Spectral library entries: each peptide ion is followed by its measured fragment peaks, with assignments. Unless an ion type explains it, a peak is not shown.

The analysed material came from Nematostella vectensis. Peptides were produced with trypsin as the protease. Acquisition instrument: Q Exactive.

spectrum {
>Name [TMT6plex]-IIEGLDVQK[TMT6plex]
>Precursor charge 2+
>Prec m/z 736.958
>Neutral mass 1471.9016
[1017.573, 13] "y7+"
[999.564, 4] "y7-H2O+"
[969.579, 9] "b7+"
[888.531, 17] "y6+"
[870.510, 31] "b6+"
[831.512, 3] "y5+"
[755.482, 7] "b5+"
[727.489, 3] "a5+"
[718.426, 10] "y4+"
[701.401, 1] "y4-NH3+"
[642.399, 9] "b4+"
[603.400, 27] "y3+"
[585.378, 17] "b3+"
[557.383, 3] "a3+"
[504.332, 15] "y2+"
[487.306, 3] "y2-NH3+"
[456.336, 17] "b2+"
[428.341, 3] "a2+"
[376.274, 32] "y1+"
[343.253, 55] "b1+"
[315.258, 30] "a1+"
[300.154, 1] "int IEG"
[230.169, 100] "cleaved tag"
[101.071, 1] "Q immonium"
}
Chance of being right: 0.99